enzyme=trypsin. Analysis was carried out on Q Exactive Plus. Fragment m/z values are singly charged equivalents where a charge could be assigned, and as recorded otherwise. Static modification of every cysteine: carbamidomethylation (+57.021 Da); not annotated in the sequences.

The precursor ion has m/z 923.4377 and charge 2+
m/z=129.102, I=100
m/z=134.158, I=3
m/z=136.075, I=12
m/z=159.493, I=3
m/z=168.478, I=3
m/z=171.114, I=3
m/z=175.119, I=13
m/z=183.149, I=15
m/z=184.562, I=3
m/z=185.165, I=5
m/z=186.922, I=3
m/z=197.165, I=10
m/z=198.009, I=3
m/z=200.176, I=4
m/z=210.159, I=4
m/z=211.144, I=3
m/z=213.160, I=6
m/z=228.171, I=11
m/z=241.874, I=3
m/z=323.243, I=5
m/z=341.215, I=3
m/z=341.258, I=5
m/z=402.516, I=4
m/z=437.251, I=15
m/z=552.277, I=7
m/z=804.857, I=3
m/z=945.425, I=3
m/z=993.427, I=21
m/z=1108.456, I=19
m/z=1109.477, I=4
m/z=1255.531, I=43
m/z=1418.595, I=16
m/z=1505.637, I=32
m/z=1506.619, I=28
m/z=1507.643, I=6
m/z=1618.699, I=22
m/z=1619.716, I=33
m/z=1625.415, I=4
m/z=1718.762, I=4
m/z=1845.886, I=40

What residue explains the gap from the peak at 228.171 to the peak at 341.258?
A residue mass of 113.084, that of leucine or isoleucine (L/I), matches the observed gap of 113.087.

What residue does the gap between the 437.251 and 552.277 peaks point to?
The residue mass of aspartate (D) is 115.027, which matches the gap of 115.026.

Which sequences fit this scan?
KVLSYFDYYDDVYR
Match confidence: 0.99
Next best: none in contention

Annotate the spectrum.
175.119 (y1 +R); 437.251 (y3 +VY); 552.277 (y4 +D); 993.427 (y7 +YYD); 1108.456 (y8 +D); 1255.531 (y9 +F); 1418.595 (y10 +Y); 1505.637 (y11 +S); 1618.699 (y12 +L); 228.171 (b2 +KV); 341.258 (b3 +L); 210.159 (b2-H2O); 211.144 (b2-NH3); 323.243 (b3-H2O); 200.176 (a2); 185.165 (internal VL-CO); 213.160 (internal VL); 136.075 (imm. Y); 1619.716 (y12 M+1)

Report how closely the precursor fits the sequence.
The theoretical m/z is 923.4383, which gives an error of -0.7 ppm.